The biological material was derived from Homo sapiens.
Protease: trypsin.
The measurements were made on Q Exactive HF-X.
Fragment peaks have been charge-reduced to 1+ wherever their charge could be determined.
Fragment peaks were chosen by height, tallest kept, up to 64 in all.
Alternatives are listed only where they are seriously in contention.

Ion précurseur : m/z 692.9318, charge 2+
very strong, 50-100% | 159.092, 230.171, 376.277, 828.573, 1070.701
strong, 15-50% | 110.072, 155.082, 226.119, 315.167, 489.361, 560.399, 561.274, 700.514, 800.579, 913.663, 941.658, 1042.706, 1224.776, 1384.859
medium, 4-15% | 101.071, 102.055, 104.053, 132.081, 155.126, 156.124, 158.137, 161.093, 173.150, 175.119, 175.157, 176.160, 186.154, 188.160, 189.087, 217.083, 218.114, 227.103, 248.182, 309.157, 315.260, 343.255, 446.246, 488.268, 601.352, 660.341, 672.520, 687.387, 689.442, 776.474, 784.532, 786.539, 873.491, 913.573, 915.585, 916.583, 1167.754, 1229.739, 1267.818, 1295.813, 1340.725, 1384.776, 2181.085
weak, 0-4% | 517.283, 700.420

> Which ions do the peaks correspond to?
ion	m/z
y2	161.09
y3	218.11
y4	315.17
b1	343.26
b2	700.51
b3	828.57
b4	941.66
b5	1070.70
b6	1167.75
b7	1224.78
b8	1295.81
a1	315.26
a2	672.52
a3	800.58
a4	913.66
a5	1042.71
a8	1267.82
p	1384.86
int(PGA)	226.12
imm(Q)	101.07
imm(E)	102.06
tag ion	230.17

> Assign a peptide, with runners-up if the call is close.
(+229.16)-LK(+229.16)QLEPGAA
Est. probability: 0.99

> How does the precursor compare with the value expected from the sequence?
Expected m/z 692.9318; deviation -0.1 ppm.

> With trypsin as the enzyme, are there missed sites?
1 missed: after K2.